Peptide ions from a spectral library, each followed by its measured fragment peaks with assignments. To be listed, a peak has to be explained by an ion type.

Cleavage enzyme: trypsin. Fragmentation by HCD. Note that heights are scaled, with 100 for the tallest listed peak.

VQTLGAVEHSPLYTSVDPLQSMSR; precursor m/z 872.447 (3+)
  101.0723,3 "imm. Q"
  110.0727,12 "imm. H"
  136.0773,16 "imm. Y"
  175.1209,8 "y1"
  183.1510,4 "PL-CO internal"
  200.1395,3 "a2"
  211.1078,12 "b2-NH3"
  211.1462,4 "PL internal"
  228.1344,32 "b2"
  230.1157,3 "QT internal"
  311.1717,10 "b3-H2O"
  329.1820,13 "b3"
  343.2005,3 "QTL internal"
  393.1935,3 "y3"
  409.7137,8 "y7^2"
  424.2546,4 "b4-H2O"
  480.2230,9 "y4"
  482.2618,2 "b5-NH3"
  608.2804,9 "y5"
  616.8350,3 "b12^2"
  721.3662,5 "y6"
  801.3961,3 "y7-NH3"
  818.4191,100 "y7"
  900.4384,2 "y16-H2O^2"
  909.4449,3 "y16^2"
  933.4455,32 "y8"
  1022.5272,6 "b10"
  1032.5151,11 "y9"
  1078.5262,3 "y20-H2O^2"
  1087.5295,4 "y20^2"
  1119.5474,18 "y10"
  1144.0695,3 "y21^2"
  1185.5928,4 "y22-H2O^2"
  1194.5956,9 "y22^2"
  1220.5927,17 "y11"
  1232.6647,9 "b12"
  1383.6559,6 "y12"
  1395.7239,3 "b13"
  1593.7944,17 "y14"
  1680.8245,6 "y15"
Posterior probability: 0.99

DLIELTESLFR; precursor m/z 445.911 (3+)
  102.0550,33 "imm. E"
  120.0808,15 "imm. F"
  158.0927,5 "y1-NH3"
  175.1190,27 "y1"
  197.1287,6 "LT-H2O internal"
  199.1805,3 "LI-CO internal"
  201.1234,100 "a2"
  203.1027,3 "TE-CO internal"
  215.1392,27 "LT internal"
  218.1395,2 "y3^2"
  225.1238,5 "IE-H2O internal"
  227.1759,2 "LI internal"
  229.1185,35 "b2"
  231.0971,4 "TE internal"
  243.1340,31 "IE internal"
  305.1606,15 "y2-NH3"
  312.1554,3 "ESL-H2O internal"
  322.1875,37 "y2"
  330.1649,2 "ESL internal"
  342.2024,19 "b3"
  356.2183,6 "LIE internal"
  367.6956,2 "y6-H2O^2"
  418.2446,3 "y3-NH3"
  435.2718,20 "y3"
  443.2509,2 "a4"
  471.2449,14 "b4"
  504.2922,3 "y4-H2O"
  505.2776,3 "y4-NH3"
  522.3036,60 "y4"
  584.3284,2 "b5"
  633.3354,17 "y5-H2O"
  651.3462,32 "y5"
  734.3832,6 "y6-H2O"
  752.3942,22 "y6"
  847.4662,6 "y7-H2O"
  865.4772,13 "y7"
  976.5108,5 "y8-H2O"
  994.5205,6 "y8"
Posterior probability: 0.99

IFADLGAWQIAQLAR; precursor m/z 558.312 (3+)
  101.0710,25 "imm. Q"
  120.0809,33 "imm. F"
  129.0658,3 "GA internal"
  158.0925,3 "y1-NH3"
  159.0919,100 "imm. W"
  175.1189,22 "y1"
  191.1181,4 "FA-CO internal"
  200.1033,13 "AQ internal"
  214.1555,6 "QI-CO internal"
  219.1128,4 "FA internal"
  229.1297,5 "y2-NH3"
  233.1649,37 "a2"
  242.1494,9 "QI internal"
  246.1557,13 "y2"
  258.1246,5 "AW internal"
  261.1599,17 "b2"
  286.1401,7 "DLG internal"
  313.1866,15 "QIA internal"
  315.1469,15 "WQ internal"
  334.1400,15 "FAD internal"
  342.2139,6 "y3-NH3"
  357.1762,12 "ADLG internal"
  359.2404,14 "y3"
  419.2290,3 "a4"
  447.2238,12 "b4"
  469.2858,3 "y4-H2O"
  470.2702,7 "y4-NH3"
  487.2990,30 "y4"
  541.3066,9 "y5-NH3"
  617.3318,7 "b6"
  660.3740,5 "a7"
  671.4204,79 "y6"
  688.3676,15 "b7"
  782.4525,19 "y7-NH3"
  799.4792,32 "y7"
  874.4476,3 "b8"
  985.5623,13 "y8"
  1002.5027,4 "b9"
  1056.5952,5 "y9"
  1113.6178,9 "y10"
Posterior probability: 0.99